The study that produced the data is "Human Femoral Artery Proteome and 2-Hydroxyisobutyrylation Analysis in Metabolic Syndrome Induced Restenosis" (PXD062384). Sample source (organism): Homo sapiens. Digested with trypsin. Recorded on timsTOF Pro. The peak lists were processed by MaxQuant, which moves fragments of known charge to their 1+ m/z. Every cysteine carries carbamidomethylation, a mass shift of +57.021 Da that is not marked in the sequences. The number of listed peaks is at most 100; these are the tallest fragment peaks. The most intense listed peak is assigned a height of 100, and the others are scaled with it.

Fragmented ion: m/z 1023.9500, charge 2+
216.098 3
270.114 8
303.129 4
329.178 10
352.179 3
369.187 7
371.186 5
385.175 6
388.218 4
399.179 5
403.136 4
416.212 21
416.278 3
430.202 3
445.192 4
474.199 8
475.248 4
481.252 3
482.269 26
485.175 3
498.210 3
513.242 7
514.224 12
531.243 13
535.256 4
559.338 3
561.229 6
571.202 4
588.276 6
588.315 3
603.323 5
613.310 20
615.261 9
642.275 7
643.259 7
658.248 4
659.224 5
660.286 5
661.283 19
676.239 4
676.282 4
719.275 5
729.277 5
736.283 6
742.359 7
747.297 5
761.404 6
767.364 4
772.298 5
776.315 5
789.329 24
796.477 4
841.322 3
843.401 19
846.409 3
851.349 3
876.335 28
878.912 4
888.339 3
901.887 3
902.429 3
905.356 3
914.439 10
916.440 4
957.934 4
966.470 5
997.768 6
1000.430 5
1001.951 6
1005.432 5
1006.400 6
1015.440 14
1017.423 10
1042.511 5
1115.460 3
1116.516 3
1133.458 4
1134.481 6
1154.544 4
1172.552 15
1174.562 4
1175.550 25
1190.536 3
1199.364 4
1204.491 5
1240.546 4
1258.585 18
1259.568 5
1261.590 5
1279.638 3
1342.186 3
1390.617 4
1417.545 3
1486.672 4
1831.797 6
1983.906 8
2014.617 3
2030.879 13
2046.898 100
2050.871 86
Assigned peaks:
- 369.187: y3
- 482.269: y4
- 613.310: y5
- 742.359: y6
- 843.401: y7
- 914.439: y8
- 1042.511: y9
- 1258.585: y11
- 1831.797: y16
- 216.098: b2
- 329.178: b3
- 416.212: b4
- 531.243: b5
- 660.286: b6
- 789.329: b7
- 1133.458: b10
- 1204.491: b11
- 957.934: b17^2
- 513.242: y9-NH3^2
- 1240.546: y11-H2O
- 851.349: y15-NH3^2
- 514.224: b5-NH3
- 642.275: b6-H2O
- 643.259: b6-NH3
- 772.298: b7-NH3
- 1115.460: b10-H2O
- 1417.545: b13-NH3
- 388.218: a4
- 1015.440: precursor-NH3^2
- 2046.898: precursor
- 445.192: ISDE internal
Candidate: TNISDEESEQATEMLVHN
Reliability: 99%
PTMs: none
Error: +0.3 ppm
Explained intensity: 45%
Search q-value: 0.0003
Protein match: Vinculin (VCL, P18206)
Residues: 1077-1094
Species: Homo sapiens
Precursor neutral mass: 2045.885 Da
Termini: one end was not made by the enzyme
Order taken from the database: T1-N2, S8-E9, V16-H17